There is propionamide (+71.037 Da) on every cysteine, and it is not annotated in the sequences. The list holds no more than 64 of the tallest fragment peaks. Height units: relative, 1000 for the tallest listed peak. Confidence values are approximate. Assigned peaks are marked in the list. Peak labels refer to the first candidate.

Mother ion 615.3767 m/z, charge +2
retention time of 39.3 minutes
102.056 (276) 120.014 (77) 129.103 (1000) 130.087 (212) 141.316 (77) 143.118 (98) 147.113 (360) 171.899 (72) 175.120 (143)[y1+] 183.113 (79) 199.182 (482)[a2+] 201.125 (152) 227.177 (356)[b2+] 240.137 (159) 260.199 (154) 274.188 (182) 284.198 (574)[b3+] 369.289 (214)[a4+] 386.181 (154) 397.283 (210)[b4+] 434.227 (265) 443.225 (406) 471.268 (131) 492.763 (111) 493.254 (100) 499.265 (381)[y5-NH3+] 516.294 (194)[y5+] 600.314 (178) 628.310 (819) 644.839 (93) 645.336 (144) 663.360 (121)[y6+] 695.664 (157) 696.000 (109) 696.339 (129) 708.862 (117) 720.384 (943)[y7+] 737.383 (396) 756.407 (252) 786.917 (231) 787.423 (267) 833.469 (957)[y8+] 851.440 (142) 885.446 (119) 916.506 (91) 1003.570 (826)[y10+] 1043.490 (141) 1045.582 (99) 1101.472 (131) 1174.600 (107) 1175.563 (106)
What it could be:
1. ILGIIGFGQVGR (confident)
Modifications: none
Formula: C57H96N16O14
Theoretical neutral mass: 1228.7292 Da
Precursor error: +7.8 ppm
Matched intensity: 41%
Backbone bonds with an ion: 7 of 11
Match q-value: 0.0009
Neutral mass: 1228.739 Da
Residues whose order the peaks leave open: G8-G11
Another precursor seems to contribute: RDNLEKEVGELEEEERELLK, charge 4, m/z 615.07; its peaks: y1+ 147.113, y2+ 260.199, b3+ 386.181, b5+ 628.310, b6+ 756.407, b7+ 885.446, y9+ 1174.600

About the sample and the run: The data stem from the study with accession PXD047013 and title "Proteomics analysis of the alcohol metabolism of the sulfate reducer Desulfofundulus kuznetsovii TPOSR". The sample originates from Desulfofundulus sp. TPOSR. The digest was prepared with trypsin. Acquired on Orbitrap Exploris 480 with HCD.